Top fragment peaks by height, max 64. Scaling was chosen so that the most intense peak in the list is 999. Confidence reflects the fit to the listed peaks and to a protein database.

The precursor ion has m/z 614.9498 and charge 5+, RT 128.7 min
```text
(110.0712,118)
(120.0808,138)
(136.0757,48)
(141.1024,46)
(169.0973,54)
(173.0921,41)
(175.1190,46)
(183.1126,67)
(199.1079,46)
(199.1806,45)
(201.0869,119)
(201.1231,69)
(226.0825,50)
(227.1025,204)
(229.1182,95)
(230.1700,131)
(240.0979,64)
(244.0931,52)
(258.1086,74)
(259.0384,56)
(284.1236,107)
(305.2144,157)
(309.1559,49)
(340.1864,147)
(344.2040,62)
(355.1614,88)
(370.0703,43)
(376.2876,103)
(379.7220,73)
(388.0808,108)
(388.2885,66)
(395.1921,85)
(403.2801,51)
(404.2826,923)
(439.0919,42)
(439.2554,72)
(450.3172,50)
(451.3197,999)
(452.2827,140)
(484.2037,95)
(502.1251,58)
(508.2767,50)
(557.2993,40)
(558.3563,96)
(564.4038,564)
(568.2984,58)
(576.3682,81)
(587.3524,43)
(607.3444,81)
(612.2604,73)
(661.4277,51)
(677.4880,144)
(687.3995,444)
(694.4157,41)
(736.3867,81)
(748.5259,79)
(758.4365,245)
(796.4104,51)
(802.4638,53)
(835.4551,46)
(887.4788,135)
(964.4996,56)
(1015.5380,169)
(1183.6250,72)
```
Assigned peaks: 141.10 -> int. PA-CO | 169.10 -> int. PA | 173.09 -> int. TA | 199.11 -> int. PE-CO | 201.09 -> int. EA | 201.12 -> int. VE-CO | 227.10 -> int. PE | 229.12 -> int. VE | 240.10 -> int. EQ-H2O | 258.11 -> int. EQ | 284.12 -> int. PGE | 305.21 -> tag ion | 340.19 -> int. PEL | 355.16 -> int. EQP | 376.29 -> a1+ | 395.19 -> int. PAPE | 404.28 -> b1+ | 439.26 -> int. PELV | 451.32 -> y1+ | 484.20 -> int. PGEAE | 508.28 -> int. PAPEL | 558.36 -> b3+ | 564.40 -> y2+ | 568.30 -> int. PELVE | 607.34 -> int. PAPELV | 612.26 -> int. PGEAEQ | 677.49 -> y3+ | 687.40 -> b4+ | 748.53 -> y4+ | 758.44 -> b5+ | 887.48 -> b6+ | 1015.54 -> b7+ | 1183.63 -> b9+
Ranking:
#1 (tmtpro)-VPGEAEQPAPELVEVEVGSTALLK(tmtpro), 0.90
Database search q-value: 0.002; Neutral mass: 3069.713 Da; Residues the ladder does not order: P2-G3, P8-A9, P10-T20

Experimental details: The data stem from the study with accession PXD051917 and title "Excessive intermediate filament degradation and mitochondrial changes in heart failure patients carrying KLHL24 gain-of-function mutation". The origin of the sample is Homo sapiens. Proteolysis: trypsin. Tandem mass spectra were obtained on Orbitrap Exploris 480 by means of HCD fragmentation.